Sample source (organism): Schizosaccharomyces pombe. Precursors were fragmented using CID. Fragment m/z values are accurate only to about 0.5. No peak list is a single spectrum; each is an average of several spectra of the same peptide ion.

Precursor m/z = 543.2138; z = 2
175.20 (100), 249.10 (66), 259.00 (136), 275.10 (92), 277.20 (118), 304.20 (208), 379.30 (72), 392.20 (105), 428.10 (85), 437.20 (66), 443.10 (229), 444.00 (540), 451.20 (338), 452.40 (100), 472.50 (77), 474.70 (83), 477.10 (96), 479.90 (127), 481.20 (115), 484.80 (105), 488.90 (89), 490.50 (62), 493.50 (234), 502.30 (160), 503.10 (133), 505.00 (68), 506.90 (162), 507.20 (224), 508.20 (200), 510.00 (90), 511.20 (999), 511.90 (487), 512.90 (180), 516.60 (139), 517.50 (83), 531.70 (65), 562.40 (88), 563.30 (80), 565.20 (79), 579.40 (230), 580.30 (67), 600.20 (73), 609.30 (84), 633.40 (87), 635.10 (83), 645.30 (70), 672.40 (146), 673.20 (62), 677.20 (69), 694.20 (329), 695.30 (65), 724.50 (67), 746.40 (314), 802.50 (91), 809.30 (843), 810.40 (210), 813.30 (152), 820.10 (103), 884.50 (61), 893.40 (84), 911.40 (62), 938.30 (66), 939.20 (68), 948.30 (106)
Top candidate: M(ox)EDDQFER 0.99
PTMs: oxidation on M1 | Chemical formula: C43H64N12O19S | Calculated mass: 1084.4131 Da | Matched intensity: 35% | Cleavages seen: 7 of 7 | Protein: Uncharacterized protein ely5 (ely5, O94384) | Location: 4-11 | Residues whose order the peaks leave open: none
Fragment matches:
mz,ion
175.20,y1
304.20,y2
451.20,y3
579.40,y4
694.20,y5
809.30,y6
938.30,y7
277.20,b2
392.20,b3
507.20,b4
635.10,b5
911.40,b7
677.20,y5-NH3
259.00,b2-H2O
893.40,b7-H2O
249.10,a2
452.40,y3 13C
580.30,y4 13C
695.30,y5 13C
810.40,y6 13C